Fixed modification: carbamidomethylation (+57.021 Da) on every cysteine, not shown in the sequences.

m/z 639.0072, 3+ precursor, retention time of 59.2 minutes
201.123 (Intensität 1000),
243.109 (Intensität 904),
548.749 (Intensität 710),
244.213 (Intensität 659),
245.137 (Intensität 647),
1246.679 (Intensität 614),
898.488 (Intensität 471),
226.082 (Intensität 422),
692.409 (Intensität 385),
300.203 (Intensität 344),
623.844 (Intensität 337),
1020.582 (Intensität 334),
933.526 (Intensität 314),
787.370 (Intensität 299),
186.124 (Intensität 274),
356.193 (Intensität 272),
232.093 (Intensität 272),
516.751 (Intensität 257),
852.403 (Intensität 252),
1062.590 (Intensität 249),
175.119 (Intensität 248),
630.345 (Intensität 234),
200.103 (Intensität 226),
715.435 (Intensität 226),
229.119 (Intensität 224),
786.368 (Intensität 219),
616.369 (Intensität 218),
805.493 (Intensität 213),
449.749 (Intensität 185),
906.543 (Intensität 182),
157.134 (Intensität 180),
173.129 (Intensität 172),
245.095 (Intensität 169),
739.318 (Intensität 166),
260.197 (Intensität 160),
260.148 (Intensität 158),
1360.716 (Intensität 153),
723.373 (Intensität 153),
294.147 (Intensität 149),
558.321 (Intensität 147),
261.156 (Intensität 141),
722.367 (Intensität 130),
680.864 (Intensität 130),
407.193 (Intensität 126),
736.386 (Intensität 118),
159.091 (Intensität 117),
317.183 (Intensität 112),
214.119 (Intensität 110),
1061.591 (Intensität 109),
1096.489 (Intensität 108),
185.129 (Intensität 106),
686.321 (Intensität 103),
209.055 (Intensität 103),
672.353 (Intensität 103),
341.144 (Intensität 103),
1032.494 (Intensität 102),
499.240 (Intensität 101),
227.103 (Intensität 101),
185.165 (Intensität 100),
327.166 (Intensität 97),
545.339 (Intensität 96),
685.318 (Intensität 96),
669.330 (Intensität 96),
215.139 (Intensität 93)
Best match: NQIAQNPENTIFEIKR, probability 99%
Chemical formula: C83H135N25O27
Calculated mass: 1913.9959 Da
Error: +2.0 ppm
Cleavages seen: 10 of 15
Protein: Endoplasmic reticulum chaperone BIP (EHI_199590, C4M770)
Order not fixed by the main ion series: N1-Q2, A4-Q5, P7-E8, E13-K15
Ion assignments: 175.119: y1, 545.339: y4, 692.409: y5, 805.493: y6, 906.543: y7, 1020.582: y8, 1246.679: y10, 623.844: y10++, 1360.716: y11, 680.864: y11++, 243.109: b2, 356.193: b3, 669.330: b6, 672.353: y11-NH3++, 736.386: y12-NH3++, 226.082: b2-NH3, 341.144: int. NPE

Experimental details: Biological source: Entamoeba histolytica HM-1:IMSS. Recorded for this sample: strain: HM-1:IMSS; material: trophozoites; genotype: HA-EhRacM overexpression; treatment: DSP crosslinking; medium: BIS medium; extract: anti-HA co-immunoprecipitation eluate. Enzyme: trypsin. The mass spectrometer was Orbitrap Fusion Lumos.